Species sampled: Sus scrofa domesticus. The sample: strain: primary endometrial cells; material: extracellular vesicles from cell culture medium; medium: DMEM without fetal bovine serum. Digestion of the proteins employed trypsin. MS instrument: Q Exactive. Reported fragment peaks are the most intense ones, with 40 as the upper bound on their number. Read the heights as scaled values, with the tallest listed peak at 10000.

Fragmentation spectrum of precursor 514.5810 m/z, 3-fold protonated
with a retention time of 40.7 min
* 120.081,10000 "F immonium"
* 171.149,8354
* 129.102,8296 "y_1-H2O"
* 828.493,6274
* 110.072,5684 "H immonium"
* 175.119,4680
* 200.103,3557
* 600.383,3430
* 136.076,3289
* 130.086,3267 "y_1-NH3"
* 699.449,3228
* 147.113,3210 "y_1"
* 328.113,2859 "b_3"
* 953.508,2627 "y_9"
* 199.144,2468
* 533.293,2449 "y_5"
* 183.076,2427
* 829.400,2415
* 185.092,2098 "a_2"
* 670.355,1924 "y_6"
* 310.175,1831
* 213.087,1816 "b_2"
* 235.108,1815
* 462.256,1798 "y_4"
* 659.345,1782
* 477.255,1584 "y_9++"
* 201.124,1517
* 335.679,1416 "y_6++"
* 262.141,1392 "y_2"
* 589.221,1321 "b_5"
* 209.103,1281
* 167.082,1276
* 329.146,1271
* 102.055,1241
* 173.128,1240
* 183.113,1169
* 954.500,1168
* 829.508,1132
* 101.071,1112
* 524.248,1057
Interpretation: PDDFNPSVHASLDK
Confidence: near certain
Theoretical neutral mass: 1540.7158 Da; Backbone bonds with an ion: 8 of 13; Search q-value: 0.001; Precursor neutral mass: 1540.721 Da; Specificity: one end was not made by the enzyme